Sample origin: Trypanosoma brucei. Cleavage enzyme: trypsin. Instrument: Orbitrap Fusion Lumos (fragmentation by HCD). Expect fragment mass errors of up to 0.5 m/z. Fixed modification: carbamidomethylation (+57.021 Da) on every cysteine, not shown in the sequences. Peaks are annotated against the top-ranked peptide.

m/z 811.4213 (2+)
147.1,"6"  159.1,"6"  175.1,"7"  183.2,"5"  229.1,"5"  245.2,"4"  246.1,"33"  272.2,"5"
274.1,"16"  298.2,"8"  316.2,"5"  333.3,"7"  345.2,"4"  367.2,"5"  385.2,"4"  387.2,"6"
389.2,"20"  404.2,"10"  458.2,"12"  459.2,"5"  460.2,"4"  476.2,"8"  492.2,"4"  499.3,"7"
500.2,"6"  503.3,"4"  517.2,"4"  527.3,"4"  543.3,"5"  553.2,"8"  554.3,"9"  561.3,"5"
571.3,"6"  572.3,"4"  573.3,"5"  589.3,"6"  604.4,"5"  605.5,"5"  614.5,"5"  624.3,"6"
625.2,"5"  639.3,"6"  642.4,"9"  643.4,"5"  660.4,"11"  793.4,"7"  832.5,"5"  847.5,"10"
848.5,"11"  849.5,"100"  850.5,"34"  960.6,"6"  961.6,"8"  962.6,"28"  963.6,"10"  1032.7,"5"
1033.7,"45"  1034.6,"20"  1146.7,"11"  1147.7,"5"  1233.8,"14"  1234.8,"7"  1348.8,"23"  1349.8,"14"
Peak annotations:
175.1: y1
492.2: y4
639.3: y5
849.5: y7
962.6: y8
1033.7: y9
1146.7: y10
1233.8: y11
1348.8: y12
274.1: b2
389.2: b3
476.2: b4
589.3: b5
660.4: b6
832.5: y7-NH3
458.2: b4-H2O
571.3: b5-H2O
642.4: b6-H2O
246.1: a2
561.3: a5
850.5: y7 isotope
963.6: y8 isotope
1034.6: y9 isotope
1147.7: y10 isotope
1234.8: y11 isotope
1349.8: y12 isotope
Top candidate: CLDSLAIPLFTSER [very strong]
Share of listed intensity explained: 67%